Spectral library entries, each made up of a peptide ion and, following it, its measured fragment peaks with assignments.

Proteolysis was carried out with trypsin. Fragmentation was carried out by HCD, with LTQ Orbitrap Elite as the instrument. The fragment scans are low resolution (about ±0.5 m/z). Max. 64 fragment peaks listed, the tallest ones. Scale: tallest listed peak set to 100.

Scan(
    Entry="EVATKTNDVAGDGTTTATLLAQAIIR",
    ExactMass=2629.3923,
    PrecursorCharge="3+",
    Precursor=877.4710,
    x=[175.12,201.11,288.18,401.32,472.34,600.42,628.27,657.27,671.52,672.46,702.14,713.39,721.77,722.78,763.85,782.81,784.49,785.52,807.81,819.10,822.73,827.64,837.37,844.79,848.94,850.60,856.70,858.58,859.63,867.73,868.87,897.60,898.70,904.56,906.59,915.53,930.52,938.30,939.13,940.63,958.74,976.71,988.55,998.69,999.62,1005.76,1006.63,1029.81,1034.62,1035.35,1036.14,1047.72,1052.86,1053.63,1054.40,1069.73,1070.76,1102.64,1103.38,1115.61,1131.97,1170.76,1171.68,1272.84],
    intensity=[31,18,17,24,17,44,17,16,88,40,19,17,28,17,22,32,78,36,16,21,33,32,16,16,18,67,27,22,35,32,19,45,32,79,16,33,16,64,25,16,17,88,25,57,42,84,18,18,28,35,23,25,22,100,98,24,22,77,27,17,66,20,21,18],
    annotation=["y1","","y2","y3","y4","y5","","","y6","y6 isotope","","","","","","","y7","y7 isotope","","","","","y17++","","","","","b18-H2O++","","b18++","","y8","y8 isotope","","","","a9","","","","","","","y9","y9 isotope","","","","","","","","","","","y10","","","","b23++ or y22++","","y11","",""]
)
Probability correct: 99%

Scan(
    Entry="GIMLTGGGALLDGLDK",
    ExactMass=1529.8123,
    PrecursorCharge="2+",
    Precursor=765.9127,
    x=[143.15,147.07,171.05,172.07,187.11,215.13,217.13,227.12,229.13,245.13,257.16,262.13,263.05,272.23,302.15,303.15,311.18,346.22,356.16,357.30,358.21,375.23,385.25,387.30,403.18,415.18,432.22,433.17,439.32,441.32,457.25,471.35,488.31,499.33,514.22,516.33,547.36,548.20,549.96,570.25,606.40,660.41,661.44,669.76,672.06,685.35,742.25,757.09,773.48,844.60,901.56,902.62,958.59,959.65,970.59,1015.56,1016.58,1098.56,1116.66,1117.62,1211.73,1229.78,1230.77,1360.81],
    intensity=[23,8,26,5,6,11,23,5,4,17,27,12,4,10,65,4,5,9,5,5,6,5,7,7,10,8,42,6,6,5,4,7,7,4,5,6,31,4,7,5,7,26,5,5,10,4,4,8,14,8,15,5,27,9,5,90,32,8,100,48,4,22,13,9],
    annotation=["a2","y1","b2","","","","","","","y2-NH3","","y2","","","b3","","","","","","y3-NH3","y3","","a4","","b4 or y4-NH3","y4","y4 isotope","","","","","a5","","","b5","y5","y5 isotope","","","y13-H2O++","y6","y6 isotope","","y14-H2O++","","","p-H2O++","y7","y8","y9","y9 isotope","y10","y10 isotope","","y11","y11 isotope","y12-H2O","y12","y12 isotope","y13-H2O","y13","y13 isotope","y14"]
)
Probability correct: 99%